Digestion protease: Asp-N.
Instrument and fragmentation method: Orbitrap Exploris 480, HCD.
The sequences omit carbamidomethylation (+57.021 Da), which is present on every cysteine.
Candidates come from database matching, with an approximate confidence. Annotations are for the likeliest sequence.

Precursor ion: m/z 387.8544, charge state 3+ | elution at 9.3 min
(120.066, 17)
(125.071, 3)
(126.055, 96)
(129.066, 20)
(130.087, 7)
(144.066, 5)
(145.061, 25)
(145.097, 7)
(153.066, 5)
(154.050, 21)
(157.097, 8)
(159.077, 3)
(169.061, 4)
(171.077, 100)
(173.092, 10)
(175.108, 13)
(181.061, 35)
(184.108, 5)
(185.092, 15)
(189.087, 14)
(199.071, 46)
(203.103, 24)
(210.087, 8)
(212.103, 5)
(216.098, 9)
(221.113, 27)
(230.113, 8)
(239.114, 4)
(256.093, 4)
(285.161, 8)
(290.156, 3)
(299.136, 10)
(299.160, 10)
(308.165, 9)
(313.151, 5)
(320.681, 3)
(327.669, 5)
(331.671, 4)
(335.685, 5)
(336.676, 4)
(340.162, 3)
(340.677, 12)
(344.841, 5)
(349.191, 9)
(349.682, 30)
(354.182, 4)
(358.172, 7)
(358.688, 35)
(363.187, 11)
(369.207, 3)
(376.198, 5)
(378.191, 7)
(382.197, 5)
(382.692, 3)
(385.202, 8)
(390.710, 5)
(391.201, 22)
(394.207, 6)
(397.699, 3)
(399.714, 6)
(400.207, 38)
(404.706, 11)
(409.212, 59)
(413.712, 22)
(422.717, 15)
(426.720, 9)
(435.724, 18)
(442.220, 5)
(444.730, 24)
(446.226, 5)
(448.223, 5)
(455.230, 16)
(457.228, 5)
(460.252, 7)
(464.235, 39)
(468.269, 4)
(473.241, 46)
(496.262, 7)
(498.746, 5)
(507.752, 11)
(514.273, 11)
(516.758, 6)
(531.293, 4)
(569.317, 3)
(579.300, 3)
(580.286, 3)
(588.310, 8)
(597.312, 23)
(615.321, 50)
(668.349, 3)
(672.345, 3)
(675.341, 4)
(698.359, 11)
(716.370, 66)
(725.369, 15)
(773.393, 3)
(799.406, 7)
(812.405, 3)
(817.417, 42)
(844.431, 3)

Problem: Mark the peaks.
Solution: 120.066 = y(1); 221.113 = y(2); 358.172 = y(3); 514.273 = y(4); 615.321 = y(5); 308.165 = y(5)^2; 716.370 = y(6); 358.688 = y(6)^2; 817.417 = y(7); 409.212 = y(7)^2; 444.730 = y(8)^2; 473.241 = y(9)^2; 516.758 = y(10)^2; 344.841 = y(10)^3; 203.103 = y(2)-18; 340.162 = y(3)-18; 496.262 = y(4)-18; 597.312 = y(5)-18; 299.160 = y(5)-18^2; 698.359 = y(6)-18; 349.682 = y(6)-18^2; 799.406 = y(7)-18; 400.207 = y(7)-18^2; 435.724 = y(8)-18^2; 464.235 = y(9)-18^2; 507.752 = y(10)-18^2; 199.071 = b(2)-18; 256.093 = b(3)-18; 189.087 = a(2); 129.066 = GA internal; 145.061 = SG internal; 145.097 = AT-28 internal; 173.092 = AT internal; 212.103 = GAT-18 internal; 216.098 = SGA internal; 230.113 = GAT internal; 239.114 = HT internal; 460.252 = TTTR internal

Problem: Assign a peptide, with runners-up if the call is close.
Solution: ESGATTTRHTT (99%)